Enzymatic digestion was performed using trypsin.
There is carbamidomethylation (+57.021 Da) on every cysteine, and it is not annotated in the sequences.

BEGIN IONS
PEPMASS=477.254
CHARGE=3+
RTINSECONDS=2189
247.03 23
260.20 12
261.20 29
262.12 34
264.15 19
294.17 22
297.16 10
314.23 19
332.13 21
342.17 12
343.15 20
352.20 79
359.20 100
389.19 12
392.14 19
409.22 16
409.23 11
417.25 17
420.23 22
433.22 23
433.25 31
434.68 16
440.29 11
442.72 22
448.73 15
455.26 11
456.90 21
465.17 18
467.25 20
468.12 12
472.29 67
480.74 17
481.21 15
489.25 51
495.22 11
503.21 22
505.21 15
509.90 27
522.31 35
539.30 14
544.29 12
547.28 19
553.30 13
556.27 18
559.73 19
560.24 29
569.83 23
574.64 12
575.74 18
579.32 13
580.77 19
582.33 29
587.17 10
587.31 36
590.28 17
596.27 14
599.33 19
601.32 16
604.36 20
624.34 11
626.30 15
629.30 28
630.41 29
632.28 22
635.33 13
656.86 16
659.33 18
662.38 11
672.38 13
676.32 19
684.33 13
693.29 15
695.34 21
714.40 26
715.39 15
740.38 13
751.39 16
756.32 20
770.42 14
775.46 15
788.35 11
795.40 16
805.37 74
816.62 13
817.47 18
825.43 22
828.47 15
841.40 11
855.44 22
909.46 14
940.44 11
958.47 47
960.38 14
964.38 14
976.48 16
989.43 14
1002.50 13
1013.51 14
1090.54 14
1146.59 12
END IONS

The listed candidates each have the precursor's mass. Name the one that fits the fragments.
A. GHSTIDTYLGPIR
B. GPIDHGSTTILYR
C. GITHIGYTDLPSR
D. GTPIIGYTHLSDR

C
The number of matched b and y ions is 0 for A, 0 for B, 8 for C and 0 for D.

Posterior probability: 0.99
Peaks accounted for:
y3	359.20
y4	472.29
y5	587.31
y5++	294.17
b4	409.22
b5	522.31
b6	579.32
b9	958.47
y3-NH3	342.17
y4-NH3	455.26
b8-H2O	825.43
b9-H2O	940.44